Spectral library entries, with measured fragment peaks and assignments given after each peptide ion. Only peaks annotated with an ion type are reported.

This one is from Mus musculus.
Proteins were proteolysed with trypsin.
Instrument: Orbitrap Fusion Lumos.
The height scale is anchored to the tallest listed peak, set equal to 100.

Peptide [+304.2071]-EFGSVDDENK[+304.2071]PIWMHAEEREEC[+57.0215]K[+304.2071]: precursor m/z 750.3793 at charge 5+
102.055;15% [Imm-E]
110.072;43% [Imm-H]
120.081;16% [Imm-F]
159.092;47% [Imm-W]
183.150;30% [internal-PI-28]
211.145;15% [internal-PI]
231.062;9% [internal-DD]
305.216;79% [intact tag]
330.131;8% [internal-VDD]
397.225;11% [internal-PIW]
434.258;50% [b1]
451.322;55% [y1]
497.912;24% [y9(3+)]
547.354;20% [internal-NK[+304.2071]]
577.795;18% [y6(2+)]
581.329;26% [b2]
611.355;11% [y2]
638.350;51% [b3]
642.317;22% [y7(2+)]
673.667;11% [y13(3+)]
676.395;11% [internal-ENK[+304.2071]]
677.836;64% [y8(2+)]
697.391;12% [a4]
707.371;46% [b4-18]
725.381;100% [b4]
737.858;8% [y9-17(2+)]
746.365;81% [y9(2+)]
791.426;9% [internal-DENK[+304.2071]]
806.437;10% [b5-18]
811.886;53% [y10(2+)]
824.449;31% [b5]
865.453;75% [b10(2+)]
904.928;61% [y11(2+)]
939.477;28% [b6]
961.474;14% [y12(2+)]
961.974;19% [y12(2+) 13C]
970.517;23% [b12(2+)]
1009.997;66% [y13(2+)]
1054.504;36% [b7]
1183.544;16% [b8]
1297.593;10% [b9]
Assignment confidence: confident, 99%

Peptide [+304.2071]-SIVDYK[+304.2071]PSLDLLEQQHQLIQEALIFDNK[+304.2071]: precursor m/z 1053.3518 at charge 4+
110.072;67% [Imm-H]
120.081;14% [Imm-F]
136.077;24% [Imm-Y]
305.216;37% [intact tag]
392.251;27% [b1]
413.203;20% [internal-PSLD]
451.321;36% [y1]
565.363;55% [y2]
604.388;14% [b3]
657.900;100% [b6(2+)]
680.396;45% [y3]
719.426;48% [b4]
810.433;13% [y4-17]
827.466;80% [y4]
863.997;45% [b10(2+)]
864.503;53% [b10(2+) 13C]
868.480;22% [b17(3+)]
920.545;43% [b11(2+)]
940.550;44% [y5]
977.093;24% [b12(2+)]
977.591;34% [b12(2+) 13C]
1041.602;28% [b13(2+)]
1105.640;15% [b14(2+)]
1160.665;22% [b15-18(2+)]
Assignment confidence: confident, 99%

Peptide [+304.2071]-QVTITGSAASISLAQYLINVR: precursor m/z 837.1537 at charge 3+
136.076;9% [Imm-Y]
159.077;17% [internal-TG]
173.130;21% [internal-VT-28]
175.120;37% [y1]
200.104;15% [internal-AQ]
201.125;21% [internal-VT]
274.192;8% [y2]
363.169;8% [internal-AQY]
371.205;8% [y3-17]
388.233;22% [y3]
433.275;35% [b1]
501.319;34% [y4]
532.344;47% [b2]
614.401;21% [y5]
615.384;37% [b3-18]
633.391;96% [b3]
728.465;19% [b4-18]
746.476;100% [b4]
777.465;31% [y6]
847.526;27% [b5]
888.503;14% [y7-17]
904.546;18% [b6]
905.528;45% [y7]
973.569;21% [b7-18]
976.562;74% [y8]
991.572;21% [b7]
1044.602;8% [b8-18]
1062.614;17% [b8]
1089.644;24% [y9]
1133.644;13% [b9]
1176.682;65% [y10]
1202.671;18% [b10-18]
1220.698;8% [b10]
1289.772;13% [y11]
1376.803;20% [y12]
Assignment confidence: confident, 99%